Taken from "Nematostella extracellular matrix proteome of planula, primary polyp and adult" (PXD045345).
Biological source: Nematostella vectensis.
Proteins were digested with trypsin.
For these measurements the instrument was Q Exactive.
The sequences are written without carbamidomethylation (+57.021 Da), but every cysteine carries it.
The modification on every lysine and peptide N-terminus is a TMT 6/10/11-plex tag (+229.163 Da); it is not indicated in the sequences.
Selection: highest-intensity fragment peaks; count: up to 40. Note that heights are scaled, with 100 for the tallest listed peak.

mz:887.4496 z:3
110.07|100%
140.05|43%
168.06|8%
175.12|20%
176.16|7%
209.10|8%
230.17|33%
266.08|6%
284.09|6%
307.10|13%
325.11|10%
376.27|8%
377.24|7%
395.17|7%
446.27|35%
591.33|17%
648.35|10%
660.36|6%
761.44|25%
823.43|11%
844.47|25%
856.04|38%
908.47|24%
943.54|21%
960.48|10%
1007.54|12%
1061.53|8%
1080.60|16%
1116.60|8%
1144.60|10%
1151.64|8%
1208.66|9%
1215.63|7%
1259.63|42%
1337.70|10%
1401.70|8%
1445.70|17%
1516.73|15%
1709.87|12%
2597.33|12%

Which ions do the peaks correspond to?
175.12 = y1 | 446.27 = y4 | 660.36 = y6 | 823.43 = y7 | 960.48 = y8 | 1061.53 = y9 | 1259.63 = y11 | 1445.70 = y13 | 1516.73 = y14 | 377.24 = b1 | 591.33 = b3 | 648.35 = b4 | 761.44 = b5 | 908.47 = b6 | 1007.54 = b7 | 1144.60 = b8 | 1215.63 = b9 | 1401.70 = b11 | 844.47 = b6-CH4SO | 943.54 = b7-CH4SO | 1080.60 = b8-CH4SO | 1151.64 = b9-CH4SO | 1208.66 = b10-CH4SO | 1337.70 = b11-CH4SO | 1116.60 = a8 | 209.10 = int. HA | 395.17 = int. HAGE | 110.07 = immonium H | 230.17 = intact tag

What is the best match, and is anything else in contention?
FVDGLM(+15.99)VHAGEPTTHYVDTAVR, probability 0.99

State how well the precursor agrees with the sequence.
The m/z should be 887.4495 in theory, so the error is +0.1 ppm.

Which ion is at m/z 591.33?
m/z: 591.33 | Ion: b3 | Description: the first 3 residues (FVD), charge 1+

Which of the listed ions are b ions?
b1, b3, b4, b5, b6, b7, b8, b9 and b11.